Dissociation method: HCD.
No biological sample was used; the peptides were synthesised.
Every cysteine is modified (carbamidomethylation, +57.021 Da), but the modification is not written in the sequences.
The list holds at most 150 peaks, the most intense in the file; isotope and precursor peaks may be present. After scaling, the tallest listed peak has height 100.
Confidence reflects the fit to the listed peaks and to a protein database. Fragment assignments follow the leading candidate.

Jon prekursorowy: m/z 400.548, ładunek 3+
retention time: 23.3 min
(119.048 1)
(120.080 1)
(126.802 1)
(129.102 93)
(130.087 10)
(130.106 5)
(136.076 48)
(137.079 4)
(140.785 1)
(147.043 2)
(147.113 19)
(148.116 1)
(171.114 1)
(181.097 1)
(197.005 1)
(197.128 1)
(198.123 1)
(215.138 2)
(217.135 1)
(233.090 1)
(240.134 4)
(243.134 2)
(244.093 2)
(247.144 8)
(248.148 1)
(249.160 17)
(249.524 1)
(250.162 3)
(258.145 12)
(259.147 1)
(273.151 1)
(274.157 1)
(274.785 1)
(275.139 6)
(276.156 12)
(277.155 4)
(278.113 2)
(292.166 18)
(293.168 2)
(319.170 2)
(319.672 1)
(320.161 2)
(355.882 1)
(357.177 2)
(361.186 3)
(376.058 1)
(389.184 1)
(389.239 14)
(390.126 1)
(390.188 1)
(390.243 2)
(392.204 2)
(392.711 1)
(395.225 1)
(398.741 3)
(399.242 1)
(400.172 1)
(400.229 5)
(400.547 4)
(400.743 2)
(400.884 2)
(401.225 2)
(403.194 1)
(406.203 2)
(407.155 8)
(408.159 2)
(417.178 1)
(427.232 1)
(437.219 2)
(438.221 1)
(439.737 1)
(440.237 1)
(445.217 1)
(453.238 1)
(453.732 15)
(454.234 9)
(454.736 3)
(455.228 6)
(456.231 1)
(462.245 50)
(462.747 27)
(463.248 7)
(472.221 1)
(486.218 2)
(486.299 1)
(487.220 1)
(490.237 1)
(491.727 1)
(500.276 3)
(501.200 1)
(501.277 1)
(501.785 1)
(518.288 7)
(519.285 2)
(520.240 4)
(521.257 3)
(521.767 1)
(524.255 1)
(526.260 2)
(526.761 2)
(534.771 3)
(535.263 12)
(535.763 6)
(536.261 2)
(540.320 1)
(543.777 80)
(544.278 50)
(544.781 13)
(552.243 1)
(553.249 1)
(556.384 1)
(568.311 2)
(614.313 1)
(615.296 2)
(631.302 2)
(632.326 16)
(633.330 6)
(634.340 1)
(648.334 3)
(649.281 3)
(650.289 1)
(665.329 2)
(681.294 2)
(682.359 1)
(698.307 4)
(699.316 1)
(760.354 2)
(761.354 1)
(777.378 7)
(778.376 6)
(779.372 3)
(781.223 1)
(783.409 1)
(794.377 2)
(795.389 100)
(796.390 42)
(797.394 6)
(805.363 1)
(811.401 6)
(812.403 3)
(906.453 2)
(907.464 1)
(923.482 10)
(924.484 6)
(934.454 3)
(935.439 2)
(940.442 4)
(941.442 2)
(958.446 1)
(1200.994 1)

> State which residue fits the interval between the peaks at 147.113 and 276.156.
The residue matching the gap of 129.043 is glutamate (E), residue mass 129.043.

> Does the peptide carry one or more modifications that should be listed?
Modifications to report: none.

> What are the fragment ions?
129.102 is y1-H2O | 130.087 is y1-NH3 | 130.106 is y1-H2O+i | 136.076 is imm(Y) | 137.079 is imm(Y)+i | 147.113 is y1 | 148.116 is y1+i | 215.138 is int(EL-CO) | 243.134 is int(EL) | 244.093 is int(NE) | 249.160 is a2 | 250.162 is a2+i | 258.145 is y2-H2O | 259.147 is y2-H2O+i | 276.156 is y2 | 277.155 is b2 | 278.113 is int(YN) | 292.166 is int(YK) | 293.168 is int(YK)+i | 357.177 is int(NEL) | 389.239 is y3 | 390.243 is y3+i | 400.547 is prec^3 | 400.884 is prec^3+i | 406.203 is b6^2 | 407.155 is int(YNE) | 408.159 is int(YNE)+i | 453.238 is y7-H2O^2 | 455.228 is int(YKY) | 456.231 is int(YKY)+i | 462.245 is y7^2 | 462.747 is y7^2+i | 463.248 is y7^2+2i | 486.218 is int(NELE) | 487.220 is int(NELE)+i | 500.276 is y4-H2O | 501.277 is y4-H2O+i | 520.240 is int(YNEL) | 534.771 is y8-H2O^2 | 535.263 is y8-NH3^2 | 535.763 is y8-NH3^2+i | 536.261 is y8-NH3^2+2i | 540.320 is a4 | 543.777 is y8^2 | 544.278 is y8^2+i | 544.781 is y8^2+2i | 568.311 is b4 | 614.313 is y5-H2O | 615.296 is y5-NH3 | 632.326 is y5 | 633.330 is y5+i | 665.329 is b5-NH3 | 682.359 is b5 | 777.378 is y6-H2O | 778.376 is y6-H2O+i | 783.409 is a6 | 794.377 is b6-NH3 | 795.389 is y6 | 796.390 is y6+i | 797.394 is y6+2i | 811.401 is b6 | 812.403 is b6+i | 906.453 is y7-NH3 | 907.464 is y7-NH3+i | 923.482 is y7 | 924.484 is y7+i

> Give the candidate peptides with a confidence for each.
LYKYNELEK (prob. 0.99)

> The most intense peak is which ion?
m/z: 795.389 | Ion: y6 | Description: the last 6 residues (YNELEK), charge 1+